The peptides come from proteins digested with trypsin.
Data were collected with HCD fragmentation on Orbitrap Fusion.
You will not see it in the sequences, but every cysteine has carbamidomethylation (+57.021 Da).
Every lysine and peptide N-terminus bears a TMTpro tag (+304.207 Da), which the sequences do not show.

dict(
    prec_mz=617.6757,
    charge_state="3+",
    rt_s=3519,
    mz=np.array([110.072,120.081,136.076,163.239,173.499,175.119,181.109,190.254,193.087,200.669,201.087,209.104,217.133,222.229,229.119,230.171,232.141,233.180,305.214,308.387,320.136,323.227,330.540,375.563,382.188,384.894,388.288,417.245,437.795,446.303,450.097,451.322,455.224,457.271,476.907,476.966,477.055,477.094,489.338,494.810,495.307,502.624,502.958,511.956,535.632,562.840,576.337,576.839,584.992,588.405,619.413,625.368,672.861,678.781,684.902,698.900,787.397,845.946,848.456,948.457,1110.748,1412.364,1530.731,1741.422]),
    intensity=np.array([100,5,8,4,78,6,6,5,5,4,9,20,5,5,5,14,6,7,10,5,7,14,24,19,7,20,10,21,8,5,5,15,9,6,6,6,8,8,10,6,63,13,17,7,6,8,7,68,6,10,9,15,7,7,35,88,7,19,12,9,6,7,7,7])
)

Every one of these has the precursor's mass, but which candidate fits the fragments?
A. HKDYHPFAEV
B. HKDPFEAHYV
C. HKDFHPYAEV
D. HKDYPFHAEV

The answer is D. Matched b and y ions: 3 for A, 2 for B, 2 for C and 6 for D.

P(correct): 0.85
Ion assignments: 110.07 imm. H | 120.08 imm. F | 136.08 imm. Y | 229.12 y2-H2O | 305.21 cleaved tag | 382.19 internal-PFH | 437.80 b2++ | 455.22 y4 | 495.31 b3++ | 576.84 b4++ | 625.37 b5++ | 698.90 b6++